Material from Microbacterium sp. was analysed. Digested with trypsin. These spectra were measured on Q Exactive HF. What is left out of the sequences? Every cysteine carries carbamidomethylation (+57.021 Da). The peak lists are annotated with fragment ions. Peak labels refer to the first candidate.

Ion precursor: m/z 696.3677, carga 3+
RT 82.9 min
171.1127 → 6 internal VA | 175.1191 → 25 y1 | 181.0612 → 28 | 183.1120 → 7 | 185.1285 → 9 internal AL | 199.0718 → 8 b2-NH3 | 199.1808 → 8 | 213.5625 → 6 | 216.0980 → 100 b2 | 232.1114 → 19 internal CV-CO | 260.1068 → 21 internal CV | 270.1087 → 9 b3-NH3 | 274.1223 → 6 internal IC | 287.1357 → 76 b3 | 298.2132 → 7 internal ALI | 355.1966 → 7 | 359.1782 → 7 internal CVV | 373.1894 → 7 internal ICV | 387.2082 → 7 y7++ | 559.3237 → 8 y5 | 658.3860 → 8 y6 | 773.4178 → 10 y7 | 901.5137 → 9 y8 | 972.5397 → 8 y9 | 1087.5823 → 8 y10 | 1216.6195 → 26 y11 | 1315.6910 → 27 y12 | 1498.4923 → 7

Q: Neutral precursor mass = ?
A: It comes to 2086.081 Da, via (m/z − 1.00728) × 3.

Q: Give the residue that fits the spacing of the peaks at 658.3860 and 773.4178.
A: Observed 115.0318, residue mass 115.0269, matched to aspartate (D).

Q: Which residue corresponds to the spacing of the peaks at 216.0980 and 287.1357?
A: The step is 71.0377; alanine (A) has residue mass 71.0371 and matches it.

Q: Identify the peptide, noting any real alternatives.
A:
#1 SQALICVVEDAKDVAAIER | 99%

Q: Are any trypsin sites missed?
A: 1 left uncut: after K12.

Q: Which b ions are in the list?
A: b2 and b3.

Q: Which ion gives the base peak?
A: The peak at m/z 216.0980 is b2: the first 2 residues (SQ), charge 1+.

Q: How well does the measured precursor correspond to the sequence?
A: Since the calculated m/z is 696.3649, the error works out to +4.0 ppm.